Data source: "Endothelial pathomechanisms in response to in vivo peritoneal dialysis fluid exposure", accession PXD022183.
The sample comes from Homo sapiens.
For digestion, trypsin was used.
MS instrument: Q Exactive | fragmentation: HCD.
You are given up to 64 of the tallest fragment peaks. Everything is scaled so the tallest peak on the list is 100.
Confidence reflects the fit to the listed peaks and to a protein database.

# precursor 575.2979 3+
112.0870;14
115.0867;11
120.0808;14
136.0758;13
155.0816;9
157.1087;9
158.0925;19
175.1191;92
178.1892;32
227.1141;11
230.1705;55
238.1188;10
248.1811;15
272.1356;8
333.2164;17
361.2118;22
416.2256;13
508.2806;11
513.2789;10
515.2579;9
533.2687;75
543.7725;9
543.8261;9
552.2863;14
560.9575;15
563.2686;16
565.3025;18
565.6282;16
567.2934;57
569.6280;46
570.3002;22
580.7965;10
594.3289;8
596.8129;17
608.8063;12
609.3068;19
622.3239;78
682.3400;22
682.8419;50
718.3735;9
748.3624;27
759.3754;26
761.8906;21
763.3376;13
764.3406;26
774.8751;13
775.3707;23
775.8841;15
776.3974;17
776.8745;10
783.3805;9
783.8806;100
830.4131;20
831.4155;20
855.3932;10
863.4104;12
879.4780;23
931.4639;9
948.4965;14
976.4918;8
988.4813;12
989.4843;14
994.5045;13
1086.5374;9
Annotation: imm(R-NH3) 112.0870, imm(F) 120.0808, GP internal 155.0816, y(1)-H2O 157.1087, y(1)-NH3 158.0925, y(1) 175.1191, cleaved tag 230.1705, a(1) 333.2164, b(1) 361.2118, TASR internal 416.2256, b(2) 508.2806, y(5)-H2O 515.2579, y(5) 533.2687, b(3) 565.3025, prec-NH3+++ 569.6280, PGTASR internal 570.3002, a(4) 594.3289, y(13)++ 608.8063, b(4) 622.3239, y(14)++ 682.3400, y(7)-NH3 759.3754, b(6) 776.3974, y(8)-NH3 830.4131, y(8)-NH3 isotope 831.4155, y(9)-NH3 931.4639, y(10)-NH3 988.4813, y(10)-NH3 isotope 989.4843
Matches:
1. [TMT6plex]-MFGGPGTASRPSSSR (99%)
Mods: a TMT 6/10/11-plex tag on the N-terminus | Monoisotopic mass: 1722.8674 Da | Bonds covered: 7 of 14 | Organism: Homo sapiens | Order not shown by the fragments: P5-G6, T7-R10, P11-S14